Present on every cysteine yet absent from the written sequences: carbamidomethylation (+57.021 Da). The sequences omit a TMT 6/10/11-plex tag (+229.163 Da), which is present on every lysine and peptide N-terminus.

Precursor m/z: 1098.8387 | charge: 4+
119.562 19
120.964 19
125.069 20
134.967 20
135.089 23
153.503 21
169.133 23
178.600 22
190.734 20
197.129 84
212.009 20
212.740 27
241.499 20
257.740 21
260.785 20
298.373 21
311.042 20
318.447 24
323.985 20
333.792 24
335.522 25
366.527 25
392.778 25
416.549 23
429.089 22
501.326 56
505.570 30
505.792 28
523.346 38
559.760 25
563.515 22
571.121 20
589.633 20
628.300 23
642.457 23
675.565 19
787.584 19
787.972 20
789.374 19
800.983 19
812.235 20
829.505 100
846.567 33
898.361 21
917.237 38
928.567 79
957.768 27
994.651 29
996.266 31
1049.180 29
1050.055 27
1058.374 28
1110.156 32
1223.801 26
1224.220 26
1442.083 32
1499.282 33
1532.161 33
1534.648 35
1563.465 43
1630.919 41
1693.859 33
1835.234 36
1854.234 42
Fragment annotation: {"b(7)": 829.505, "b(8)": 928.567, "b(3)": 501.326, "y(2)": 523.346, "y(5)": 846.567}
Peptide call: SLAISAGVPVVPGTDSPISSMQEAHAFAQTYGFPIIFK [tentative, 60%]
Measured neutral mass: 4391.326 Da

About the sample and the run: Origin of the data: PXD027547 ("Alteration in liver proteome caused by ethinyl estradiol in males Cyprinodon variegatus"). Organism of origin: Cyprinodon variegatus. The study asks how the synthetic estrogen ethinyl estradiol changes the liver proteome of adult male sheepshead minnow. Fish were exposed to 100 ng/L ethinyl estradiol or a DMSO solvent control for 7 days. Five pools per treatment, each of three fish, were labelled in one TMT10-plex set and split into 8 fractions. Recorded for this sample: run type: fraction series; material: liver; sex: male; TMT mix: 5 ethinyl estradiol 100 ng/L pools and 5 solvent control (DMSO) pools; time: 7 days exposure. enzyme=trypsin. Tandem mass spectra were obtained on LTQ Orbitrap Elite.